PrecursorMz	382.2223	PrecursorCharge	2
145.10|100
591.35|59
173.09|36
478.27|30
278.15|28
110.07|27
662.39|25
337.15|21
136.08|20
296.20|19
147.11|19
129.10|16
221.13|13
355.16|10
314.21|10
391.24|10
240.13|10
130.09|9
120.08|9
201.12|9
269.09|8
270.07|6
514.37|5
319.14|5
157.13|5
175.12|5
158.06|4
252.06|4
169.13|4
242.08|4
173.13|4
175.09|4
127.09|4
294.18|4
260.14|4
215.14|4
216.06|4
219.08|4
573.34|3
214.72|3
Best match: TALSLMK (confidence 0.99)
Mods: none | Calculated monoisotopic mass: 762.4310 Da | Mass error: -1.2 ppm | Intensity explained: 67% | Bonds covered: 6 of 6 | Neutral mass: 762.430 Da | Order not fixed by the main ion series: none
Peaks accounted for:
ion	m/z
y1-H2O	129.10
y1-NH3	130.09
a2	145.10
y1	147.11
b2	173.09
internal LS-CO	173.13
internal LS	201.12
y2-H2O	260.14
y2	278.15
internal LSL-H2O	296.20
internal LSL	314.21
y3	391.24
y4	478.27
y5-H2O	573.34
y5	591.35
y6	662.39

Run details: organism=Brachypodium distachyon. Sample details: material: leaf; health: healthy; extract: co-immunoprecipitation eluate, in-gel trypsin digest. The digestion used trypsin. Which instrument? Q Exactive HF. Fragment peaks have been charge-reduced to 1+ wherever their charge could be determined.